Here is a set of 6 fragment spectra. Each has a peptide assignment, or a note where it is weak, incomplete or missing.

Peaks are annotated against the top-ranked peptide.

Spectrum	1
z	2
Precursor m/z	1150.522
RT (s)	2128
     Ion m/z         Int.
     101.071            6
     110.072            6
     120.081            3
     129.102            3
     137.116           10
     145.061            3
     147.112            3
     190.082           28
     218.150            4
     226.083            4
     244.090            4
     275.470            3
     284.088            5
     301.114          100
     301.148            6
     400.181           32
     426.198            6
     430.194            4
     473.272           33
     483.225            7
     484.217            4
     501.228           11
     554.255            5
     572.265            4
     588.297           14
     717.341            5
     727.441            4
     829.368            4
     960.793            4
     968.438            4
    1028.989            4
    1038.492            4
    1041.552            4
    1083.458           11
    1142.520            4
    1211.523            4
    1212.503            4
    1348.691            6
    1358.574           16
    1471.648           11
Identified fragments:
147.112,y(1)
218.150,y(2)
473.272,y(5)
588.297,y(6)
717.341,y(7)
968.438,y(9)
1083.458,y(10)
1211.523,y(11)
1358.574,y(12)
301.114,b(2)
400.181,b(3)
501.228,b(4)
572.265,b(5)
829.368,b(7)
129.102,y(1)-H2O
284.088,b(2)-NH3
483.225,b(4)-H2O
554.255,b(5)-H2O
145.061,a(1)
244.090,QD internal
301.148,TAQ internal
430.194,TAQE internal
101.071,imm Q
110.072,imm H
120.081,imm F
Likeliest peptide: [+57.0215]-DQVTAQEIFQDNHEDGPTAK, probability 55%; else D[+57.0215]QVTAQEIFQDNHEDGPTAK, probability 20%

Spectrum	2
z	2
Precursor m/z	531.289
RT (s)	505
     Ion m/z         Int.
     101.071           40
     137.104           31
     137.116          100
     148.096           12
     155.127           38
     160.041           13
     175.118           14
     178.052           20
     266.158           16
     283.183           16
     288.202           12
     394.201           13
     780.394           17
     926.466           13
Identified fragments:
155.127,y(1)
283.183,y(2)
266.158,b(2)
137.116,y(1)-H2O
101.071,imm Q
Likeliest peptide: K[+8.0142]EDDFK[+8.0142]QK[+8.0142], probability 65%

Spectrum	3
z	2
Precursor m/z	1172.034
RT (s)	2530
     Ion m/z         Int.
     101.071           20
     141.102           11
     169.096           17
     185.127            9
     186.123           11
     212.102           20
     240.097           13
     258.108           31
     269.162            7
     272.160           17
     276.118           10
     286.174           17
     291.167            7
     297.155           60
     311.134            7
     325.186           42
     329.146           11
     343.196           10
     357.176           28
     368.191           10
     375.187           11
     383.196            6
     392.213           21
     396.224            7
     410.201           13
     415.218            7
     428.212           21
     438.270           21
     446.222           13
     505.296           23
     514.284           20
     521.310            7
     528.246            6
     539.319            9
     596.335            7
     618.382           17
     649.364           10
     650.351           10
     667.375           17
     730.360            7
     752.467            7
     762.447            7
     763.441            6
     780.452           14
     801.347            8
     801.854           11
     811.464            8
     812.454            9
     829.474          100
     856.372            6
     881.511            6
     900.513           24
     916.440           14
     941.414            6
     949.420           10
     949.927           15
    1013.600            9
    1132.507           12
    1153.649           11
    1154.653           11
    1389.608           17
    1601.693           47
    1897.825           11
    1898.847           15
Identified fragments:
185.127,y(1)
286.174,y(2)
415.218,y(3)
514.284,y(4)
730.360,y(6)
916.440,y(7)
1132.507,y(9)
1389.608,y(12)
1601.693,y(14)
801.347,y(14)++
1897.825,y(17)
949.420,y(17)++
276.118,b(3)
375.187,b(4)
446.222,b(5)
856.372,y(15)-H2O++
258.108,b(3)-H2O
357.176,b(4)-H2O
428.212,b(5)-H2O
272.160,TVA internal
297.155,PAQ internal
368.191,APAQ internal
101.071,imm Q
801.854,y(14)++ isotope
949.927,y(17)++ isotope
Likeliest peptide: SSTVAPAQPDGAESEWTDVETR[+10.0083], probability 99%

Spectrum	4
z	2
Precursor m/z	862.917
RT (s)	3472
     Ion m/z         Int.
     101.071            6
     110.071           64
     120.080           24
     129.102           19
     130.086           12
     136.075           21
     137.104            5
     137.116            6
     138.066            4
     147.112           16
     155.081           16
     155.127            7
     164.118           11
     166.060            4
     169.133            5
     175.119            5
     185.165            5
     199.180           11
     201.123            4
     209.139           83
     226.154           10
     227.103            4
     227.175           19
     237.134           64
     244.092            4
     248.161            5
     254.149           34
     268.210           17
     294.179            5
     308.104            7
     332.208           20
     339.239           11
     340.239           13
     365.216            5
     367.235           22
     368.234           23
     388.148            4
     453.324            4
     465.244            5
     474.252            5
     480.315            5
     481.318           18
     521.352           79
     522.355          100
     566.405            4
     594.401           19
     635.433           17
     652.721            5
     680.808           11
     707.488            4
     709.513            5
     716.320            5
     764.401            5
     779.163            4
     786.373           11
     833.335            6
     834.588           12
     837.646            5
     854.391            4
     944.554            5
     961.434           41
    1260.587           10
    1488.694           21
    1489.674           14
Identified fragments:
147.112,y(1)
294.179,y(2)
365.216,y(3)
961.434,y(8)
1260.587,y(11)
1488.694,y(13)
237.134,b(2)
465.244,b(4)
680.808,b(12)++
716.320,b(13)++
129.102,y(1)-H2O
130.086,y(1)-NH3
332.208,b(3)-H2O
209.139,a(2)
110.071,imm H
120.080,imm F
136.075,imm Y
Likeliest peptide: HVLDALDPNAYEAFK and a sodium ion in place of a proton (+21.982 Da), position not fixed by the fragments, probability 40%

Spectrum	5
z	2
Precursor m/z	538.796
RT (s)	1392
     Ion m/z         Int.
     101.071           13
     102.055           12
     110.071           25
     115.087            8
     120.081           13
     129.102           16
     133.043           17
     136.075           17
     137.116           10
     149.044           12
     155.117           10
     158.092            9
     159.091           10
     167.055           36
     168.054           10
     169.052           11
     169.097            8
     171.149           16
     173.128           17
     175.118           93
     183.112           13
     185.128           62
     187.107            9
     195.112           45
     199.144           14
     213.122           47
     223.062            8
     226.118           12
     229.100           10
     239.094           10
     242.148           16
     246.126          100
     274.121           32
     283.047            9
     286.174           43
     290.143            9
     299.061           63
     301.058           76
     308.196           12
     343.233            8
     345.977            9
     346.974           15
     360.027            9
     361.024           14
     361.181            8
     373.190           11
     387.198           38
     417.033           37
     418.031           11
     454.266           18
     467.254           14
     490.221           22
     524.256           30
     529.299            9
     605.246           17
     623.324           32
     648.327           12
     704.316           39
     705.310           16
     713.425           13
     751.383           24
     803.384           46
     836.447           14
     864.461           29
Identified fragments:
175.118,y(1)
290.143,y(2)
387.198,y(3)
524.256,y(4)
623.324,y(5)
751.383,y(6)
864.461,y(7)
213.122,b(2)
454.266,b(4)
158.092,y(1)-NH3
195.112,b(2)-H2O
308.196,b(3)-H2O
185.128,a(2)
101.071,imm Q
110.071,imm H
Likeliest peptide: [+26.0157]-VSLQVHPDR, probability 85%

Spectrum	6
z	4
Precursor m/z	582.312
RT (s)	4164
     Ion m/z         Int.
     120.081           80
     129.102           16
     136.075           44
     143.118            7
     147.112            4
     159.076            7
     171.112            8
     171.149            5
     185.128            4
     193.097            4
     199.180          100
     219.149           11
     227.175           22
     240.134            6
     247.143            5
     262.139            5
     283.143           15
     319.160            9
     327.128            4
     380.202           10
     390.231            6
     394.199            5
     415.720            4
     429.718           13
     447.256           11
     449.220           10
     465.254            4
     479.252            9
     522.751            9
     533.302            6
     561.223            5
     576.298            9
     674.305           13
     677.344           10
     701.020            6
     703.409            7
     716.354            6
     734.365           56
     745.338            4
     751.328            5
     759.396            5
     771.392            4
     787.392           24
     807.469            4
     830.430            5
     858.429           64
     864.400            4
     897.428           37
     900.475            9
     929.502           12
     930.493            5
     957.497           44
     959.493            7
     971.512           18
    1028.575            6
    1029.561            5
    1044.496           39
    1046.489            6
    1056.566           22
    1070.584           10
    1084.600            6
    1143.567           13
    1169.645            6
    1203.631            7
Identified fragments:
147.112,y(1)
319.160,y(2)
447.256,y(3)
576.298,y(4)
677.344,y(5)
734.365,y(6)
897.428,y(7)
449.220,y(7)++
1044.496,y(8)
522.751,y(8)++
1143.567,y(9)
227.175,b(2)
787.392,b(7)
394.199,b(7)++
900.475,b(8)
1084.600,b(10)
129.102,y(1)-H2O
716.354,y(6)-H2O
199.180,a(2)
759.396,a(7)
143.118,AV-CO internal
159.076,GT internal
171.112,AV internal
185.128,LA internal
219.149,VF-CO internal
247.143,VF internal
120.081,imm F
136.075,imm Y
Likeliest peptide: IISSDRDLLAVVFYGTEKD[+57.0215]K, probability 40%; else IISSDRDLLAVVFYGTE[+57.0215]KDK, probability 25%; else IISSDRDLLAVVFYGTEK[+57.0215]DK, probability 10%

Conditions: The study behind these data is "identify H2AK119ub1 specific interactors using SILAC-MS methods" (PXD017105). The sample analysed here came from Homo sapiens. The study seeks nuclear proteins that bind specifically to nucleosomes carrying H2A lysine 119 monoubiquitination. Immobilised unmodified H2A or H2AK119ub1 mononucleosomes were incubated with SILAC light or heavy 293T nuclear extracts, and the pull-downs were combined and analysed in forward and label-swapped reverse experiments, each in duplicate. Sample conditions: strain: HEK293T; material: nuclear extract pull-down; extract: mononucleosome pull-down, in-gel digest; bait: H2AK119ub1 mononucleosome and unmodified H2A mononucleosome mixed. Cleaved with trypsin. Measured on Q Exactive (HCD).